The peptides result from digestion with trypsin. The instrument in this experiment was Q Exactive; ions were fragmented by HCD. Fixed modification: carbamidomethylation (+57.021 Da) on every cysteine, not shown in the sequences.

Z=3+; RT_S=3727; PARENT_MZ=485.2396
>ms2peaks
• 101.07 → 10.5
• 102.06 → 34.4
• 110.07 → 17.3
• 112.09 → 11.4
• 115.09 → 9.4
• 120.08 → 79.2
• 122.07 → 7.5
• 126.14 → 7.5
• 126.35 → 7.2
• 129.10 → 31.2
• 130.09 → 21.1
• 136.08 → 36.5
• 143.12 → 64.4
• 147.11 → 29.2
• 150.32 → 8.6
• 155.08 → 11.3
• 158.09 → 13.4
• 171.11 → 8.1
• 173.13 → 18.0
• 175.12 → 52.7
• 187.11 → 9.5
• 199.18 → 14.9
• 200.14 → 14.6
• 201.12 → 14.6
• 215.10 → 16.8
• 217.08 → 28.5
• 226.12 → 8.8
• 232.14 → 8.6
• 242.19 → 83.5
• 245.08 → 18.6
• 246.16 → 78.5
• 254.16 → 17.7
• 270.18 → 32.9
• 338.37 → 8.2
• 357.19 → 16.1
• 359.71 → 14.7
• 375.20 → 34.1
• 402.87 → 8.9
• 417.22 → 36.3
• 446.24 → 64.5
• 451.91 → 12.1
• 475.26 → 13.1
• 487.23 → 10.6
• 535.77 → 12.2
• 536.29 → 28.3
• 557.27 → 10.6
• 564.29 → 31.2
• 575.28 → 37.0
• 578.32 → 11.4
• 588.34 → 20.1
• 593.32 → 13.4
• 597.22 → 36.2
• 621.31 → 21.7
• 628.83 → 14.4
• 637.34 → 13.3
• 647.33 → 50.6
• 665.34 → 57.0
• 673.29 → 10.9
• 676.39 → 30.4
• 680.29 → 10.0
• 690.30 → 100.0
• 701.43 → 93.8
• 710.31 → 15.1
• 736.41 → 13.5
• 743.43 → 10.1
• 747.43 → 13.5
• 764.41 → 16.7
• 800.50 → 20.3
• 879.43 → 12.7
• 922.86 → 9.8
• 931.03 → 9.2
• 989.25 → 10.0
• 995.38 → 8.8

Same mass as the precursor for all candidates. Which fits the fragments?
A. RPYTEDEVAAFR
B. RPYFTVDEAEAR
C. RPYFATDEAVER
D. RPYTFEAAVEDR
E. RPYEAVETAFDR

The peptide is RPYFTVDEAEAR (B).

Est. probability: 99%
Annotated peaks:
175.12  y1
246.16  y2
375.20  y3
446.24  y4
575.28  y5
690.30  y6
254.16  b2
417.22  b3
564.29  b4
665.34  b5
764.41  b6
879.43  b7
158.09  y1-NH3
357.19  y3-H2O
557.27  y5-H2O
647.33  b5-H2O
637.34  a5
736.41  a6
173.13  internal TV-CO
187.11  internal VD-CO
201.12  internal TV
215.10  internal VD
217.08  internal DE-CO
245.08  internal DE
102.06  immonium E
112.09  immonium R-NH3
120.08  immonium F
136.08  immonium Y